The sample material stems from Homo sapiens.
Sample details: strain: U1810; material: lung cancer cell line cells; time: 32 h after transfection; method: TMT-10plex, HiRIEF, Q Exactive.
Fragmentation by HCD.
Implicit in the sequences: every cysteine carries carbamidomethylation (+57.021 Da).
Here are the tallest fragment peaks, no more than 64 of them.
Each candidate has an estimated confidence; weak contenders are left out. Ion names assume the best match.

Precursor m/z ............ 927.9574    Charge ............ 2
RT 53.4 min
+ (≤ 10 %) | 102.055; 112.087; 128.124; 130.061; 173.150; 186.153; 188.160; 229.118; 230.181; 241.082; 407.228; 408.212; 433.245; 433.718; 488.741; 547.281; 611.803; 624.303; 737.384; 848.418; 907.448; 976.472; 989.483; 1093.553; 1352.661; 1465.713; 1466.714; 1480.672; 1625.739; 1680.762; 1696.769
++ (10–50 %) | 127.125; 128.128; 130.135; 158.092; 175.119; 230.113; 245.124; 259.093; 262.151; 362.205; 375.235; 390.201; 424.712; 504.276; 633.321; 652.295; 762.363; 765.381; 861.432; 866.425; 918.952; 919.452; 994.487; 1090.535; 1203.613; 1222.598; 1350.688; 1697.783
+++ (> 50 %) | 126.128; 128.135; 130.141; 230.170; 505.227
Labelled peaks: 102.055 (immonium E), 112.087 (immonium R-NH3), 158.092 (y1-NH3), 175.119 (y1), 245.124 (y2-NH3), 262.151 (y2), 362.205 (int. FIT), 375.235 (y3), 504.276 (y4), 633.321 (y5), 762.363 (y6), 861.432 (y7), 918.952 (precursor-H2O^2), 919.452 (precursor-H2O^2 13C), 989.483 (y8), 1090.535 (y9), 1203.613 (y10), 1350.688 (y11), 1465.713 (y12), 1466.714 (y12 13C), 1480.672 (b12), 1625.739 (y13), 1680.762 (b14)
Candidate: TKCDFITQVEEEISR
Chance of being right: 0.90
Formula: C78H127N21O29S
Precursor error: +9.3 ppm
Observed mass: 1853.900 Da